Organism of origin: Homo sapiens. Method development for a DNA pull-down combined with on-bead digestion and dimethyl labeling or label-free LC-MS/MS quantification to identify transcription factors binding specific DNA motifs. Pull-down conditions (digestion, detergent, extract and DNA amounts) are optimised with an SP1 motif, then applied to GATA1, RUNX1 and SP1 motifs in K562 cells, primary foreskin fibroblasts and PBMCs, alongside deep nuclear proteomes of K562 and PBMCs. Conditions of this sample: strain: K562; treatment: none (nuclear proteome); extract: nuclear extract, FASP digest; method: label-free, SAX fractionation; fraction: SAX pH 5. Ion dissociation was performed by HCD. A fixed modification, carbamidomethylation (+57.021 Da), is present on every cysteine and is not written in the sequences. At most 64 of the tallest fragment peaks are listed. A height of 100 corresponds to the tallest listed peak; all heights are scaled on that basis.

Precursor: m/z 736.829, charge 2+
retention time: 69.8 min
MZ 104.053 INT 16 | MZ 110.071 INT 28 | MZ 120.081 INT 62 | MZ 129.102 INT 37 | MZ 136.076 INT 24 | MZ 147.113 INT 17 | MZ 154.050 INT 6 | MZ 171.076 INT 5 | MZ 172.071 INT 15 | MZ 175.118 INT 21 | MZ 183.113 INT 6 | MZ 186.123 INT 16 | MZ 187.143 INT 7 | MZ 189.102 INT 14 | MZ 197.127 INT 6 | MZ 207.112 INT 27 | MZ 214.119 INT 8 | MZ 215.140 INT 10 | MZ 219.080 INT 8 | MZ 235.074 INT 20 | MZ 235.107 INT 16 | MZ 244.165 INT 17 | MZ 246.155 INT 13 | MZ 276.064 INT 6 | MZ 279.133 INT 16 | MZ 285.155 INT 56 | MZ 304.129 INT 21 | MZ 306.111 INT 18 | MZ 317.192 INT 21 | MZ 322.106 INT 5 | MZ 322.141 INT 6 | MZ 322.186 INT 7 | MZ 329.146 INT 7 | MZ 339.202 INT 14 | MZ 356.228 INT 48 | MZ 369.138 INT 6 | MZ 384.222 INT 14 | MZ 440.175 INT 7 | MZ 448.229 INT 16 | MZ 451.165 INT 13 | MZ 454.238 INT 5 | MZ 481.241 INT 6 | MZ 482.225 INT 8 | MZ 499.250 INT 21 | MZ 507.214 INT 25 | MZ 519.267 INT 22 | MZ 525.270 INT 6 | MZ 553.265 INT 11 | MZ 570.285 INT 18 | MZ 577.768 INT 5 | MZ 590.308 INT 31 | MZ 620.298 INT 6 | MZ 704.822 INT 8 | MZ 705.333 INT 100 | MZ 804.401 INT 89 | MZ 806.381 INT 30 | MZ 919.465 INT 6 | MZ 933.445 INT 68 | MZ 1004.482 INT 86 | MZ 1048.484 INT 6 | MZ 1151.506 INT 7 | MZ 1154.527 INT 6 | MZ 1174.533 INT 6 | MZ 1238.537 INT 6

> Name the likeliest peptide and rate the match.
FSSM(+15.99)AEVDAAMAAR [0.99]

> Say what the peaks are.
  175.12 y_1
  246.16 y_2
  317.19 y_3
  448.23 y_4
  519.27 y_5
  590.31 y_6
  705.33 y_7
  804.40 y_8
  933.45 y_9
  1004.48 y_10
  1151.51 y_11
  1238.54 y_12
  235.11 b_2
  322.14 b_3
  304.13 b_3-H2O
  451.17 b_4-H2O
  207.11 a_2
  219.08 internal M(+15.99)A
  235.07 internal SM(+15.99)
  306.11 internal SM(+15.99)A
  322.11 internal SSM(+15.99)
  104.05 imm M
  120.08 imm F

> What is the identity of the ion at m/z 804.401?
Peak m/z 804.401 -> y_8: the last 8 residues (VDAAMAAR), charge 1+.

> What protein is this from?
Heterogeneous nuclear ribonucleoproteins A2/B1 (HNRNPA2B1, P22626), residues 69 to 82.

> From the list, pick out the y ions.
y1, y2, y3, y4, y5, y6, y7, y8, y9, y10, y11 and y12.

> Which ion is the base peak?
Assignment for m/z 705.333: y_7, i.e. the last 7 residues (DAAMAAR), charge 1+.